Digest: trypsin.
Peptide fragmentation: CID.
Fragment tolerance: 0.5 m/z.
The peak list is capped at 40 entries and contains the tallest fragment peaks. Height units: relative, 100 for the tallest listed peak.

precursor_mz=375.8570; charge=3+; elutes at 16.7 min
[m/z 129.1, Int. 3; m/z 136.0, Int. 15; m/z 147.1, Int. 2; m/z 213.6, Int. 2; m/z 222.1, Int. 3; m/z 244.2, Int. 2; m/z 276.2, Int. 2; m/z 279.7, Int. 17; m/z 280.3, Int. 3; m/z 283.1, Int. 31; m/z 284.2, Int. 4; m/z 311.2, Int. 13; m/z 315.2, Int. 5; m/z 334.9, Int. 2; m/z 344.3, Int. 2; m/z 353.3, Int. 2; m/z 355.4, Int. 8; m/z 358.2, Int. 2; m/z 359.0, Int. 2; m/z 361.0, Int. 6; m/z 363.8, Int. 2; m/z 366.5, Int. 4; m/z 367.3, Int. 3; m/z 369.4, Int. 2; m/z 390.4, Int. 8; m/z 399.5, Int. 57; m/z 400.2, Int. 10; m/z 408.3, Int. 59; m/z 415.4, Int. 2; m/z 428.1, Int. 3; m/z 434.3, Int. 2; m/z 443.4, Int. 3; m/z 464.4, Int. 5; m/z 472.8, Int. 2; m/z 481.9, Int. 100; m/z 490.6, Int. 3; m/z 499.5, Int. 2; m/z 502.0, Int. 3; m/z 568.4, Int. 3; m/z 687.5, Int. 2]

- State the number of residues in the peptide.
  Number of residues: 9.

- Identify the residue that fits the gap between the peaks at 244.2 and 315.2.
  Gap of 71.0 observed, consistent with residue mass 71.0 for alanine (A).

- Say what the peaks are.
  y2 +PK (244.2), y3 +A (315.2), y4 +K (443.4), y4^2 (222.1), y5^2 +D (279.7), y6 +E (687.5), y7^2 +Q (408.3), y8^2 +F (481.9), b2 +YF (311.2), b4 +QE (568.4), y1-18 (129.1), y7-18^2 (399.5), y7-17^2 (400.2), a2 (283.1), imm(Y) (136.0)

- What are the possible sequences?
  YFQEDKAPK
How sure: confident

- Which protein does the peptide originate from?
  Inosine-5'-monophosphate dehydrogenase (guaB, P65169), residues 404 to 412.

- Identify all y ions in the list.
  y2, y3, y4, y5, y6, y7 and y8.

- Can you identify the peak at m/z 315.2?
  m/z 315.2 corresponds to y3, i.e. the last 3 residues (APK), charge 1+.